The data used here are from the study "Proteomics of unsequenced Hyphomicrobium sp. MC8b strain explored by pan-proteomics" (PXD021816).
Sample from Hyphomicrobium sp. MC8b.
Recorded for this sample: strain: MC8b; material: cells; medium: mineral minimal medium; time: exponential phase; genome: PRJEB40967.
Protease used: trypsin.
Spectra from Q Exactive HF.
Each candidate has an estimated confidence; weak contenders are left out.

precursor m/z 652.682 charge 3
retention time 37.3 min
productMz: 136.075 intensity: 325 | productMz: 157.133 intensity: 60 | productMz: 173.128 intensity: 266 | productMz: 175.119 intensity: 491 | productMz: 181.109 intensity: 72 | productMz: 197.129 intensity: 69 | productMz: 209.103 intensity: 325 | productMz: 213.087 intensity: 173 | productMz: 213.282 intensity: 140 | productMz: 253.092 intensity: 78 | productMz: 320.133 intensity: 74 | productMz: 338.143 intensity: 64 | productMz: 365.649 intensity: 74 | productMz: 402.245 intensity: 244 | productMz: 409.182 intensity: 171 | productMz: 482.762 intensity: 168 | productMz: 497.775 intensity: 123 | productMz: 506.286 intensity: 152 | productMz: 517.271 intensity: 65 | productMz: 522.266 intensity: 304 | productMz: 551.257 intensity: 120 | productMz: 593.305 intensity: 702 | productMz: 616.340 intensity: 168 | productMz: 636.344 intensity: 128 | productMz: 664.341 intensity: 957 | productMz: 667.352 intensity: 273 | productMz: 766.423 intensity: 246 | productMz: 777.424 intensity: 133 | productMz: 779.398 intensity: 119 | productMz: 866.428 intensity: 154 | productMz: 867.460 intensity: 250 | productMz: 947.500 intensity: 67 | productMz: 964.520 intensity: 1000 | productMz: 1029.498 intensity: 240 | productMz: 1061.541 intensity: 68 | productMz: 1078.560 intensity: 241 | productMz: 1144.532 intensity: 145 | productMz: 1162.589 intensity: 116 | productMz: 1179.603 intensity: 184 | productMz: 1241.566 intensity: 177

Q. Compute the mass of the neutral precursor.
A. 1955.024 Da, calculated as (m/z − 1.00728) × 3.

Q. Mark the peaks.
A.
mz,ion
136.075,imm(Y)
175.119,y1
181.109,a2
209.103,b2
320.133,b3-H2O
338.143,b3
409.182,b4
482.762,y8(2+)
522.266,b5
593.305,b6
636.344,b13-H2O(2+)
664.341,b7
667.352,y5
766.423,y6
777.424,b8
867.460,y7
947.500,y8-NH3
964.520,y8
1061.541,y9-NH3
1078.560,y9
1162.589,y10-NH3
1179.603,y10

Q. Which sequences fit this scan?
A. HAEALAAITNPTVNSYKR (confidence 99%)
Likely co-fragmented peptide: SLHDQHPDYSYVDLNR (3+), giving y3 402.245, y4 517.271, y5 616.340, y6 779.398, y8 1029.498, y9 1144.532